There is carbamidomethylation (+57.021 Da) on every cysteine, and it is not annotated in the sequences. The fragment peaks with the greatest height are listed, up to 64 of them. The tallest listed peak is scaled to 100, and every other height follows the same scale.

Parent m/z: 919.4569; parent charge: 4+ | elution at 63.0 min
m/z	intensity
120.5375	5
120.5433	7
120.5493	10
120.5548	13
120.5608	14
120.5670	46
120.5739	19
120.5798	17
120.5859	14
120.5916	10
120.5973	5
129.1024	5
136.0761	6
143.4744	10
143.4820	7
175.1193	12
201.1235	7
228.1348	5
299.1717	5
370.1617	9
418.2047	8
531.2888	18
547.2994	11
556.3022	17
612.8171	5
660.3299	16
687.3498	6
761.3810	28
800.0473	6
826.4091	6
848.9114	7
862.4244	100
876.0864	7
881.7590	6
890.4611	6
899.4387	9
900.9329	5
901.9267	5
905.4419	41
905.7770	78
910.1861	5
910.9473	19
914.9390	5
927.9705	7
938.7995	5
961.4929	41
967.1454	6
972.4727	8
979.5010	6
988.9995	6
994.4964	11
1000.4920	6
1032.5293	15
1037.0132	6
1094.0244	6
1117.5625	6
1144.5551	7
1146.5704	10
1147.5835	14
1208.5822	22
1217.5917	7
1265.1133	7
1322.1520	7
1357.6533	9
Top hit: (+26.02)-VDELKGTLQTMMAENIRDNTELNAVTTELQDR
Confidence: 30%
Alternative assignments: other (70%)
Peak labels: y1 at 175.1193, y3 at 418.2047, y4 at 531.2888, y5 at 660.3299, y6 at 761.3810, y7 at 862.4244, y8 at 961.4929, y9 at 1032.5293, y10 at 1146.5704, y17^2 at 994.4964, b3 at 370.1617, b10^2 at 556.3022, b12^2 at 687.3498, b16^2 at 900.9329, b21^2 at 1208.5822, b22^2 at 1265.1133, b23^2 at 1322.1520, b23^3 at 881.7590, b24^2 at 1357.6533, b24^3 at 905.4419, b10-H2O^2 at 547.2994, b11-H2O^2 at 612.8171, p-H2O^4 at 914.9390, internal VT at 201.1235, internal NI at 228.1348, internal LNA at 299.1717, b24^3+i at 905.7770

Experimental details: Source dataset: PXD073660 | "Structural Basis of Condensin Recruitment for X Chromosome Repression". The sample comes from Caenorhabditis elegans. Conditions of this sample: treatment: BS3 cross-linking; dose: 0.5 mM BS3; extract: in-gel trypsin digest of cross-linked bands. Proteins were cut into peptides with trypsin. The mass spectrometer used for acquisition was Orbitrap Ascend.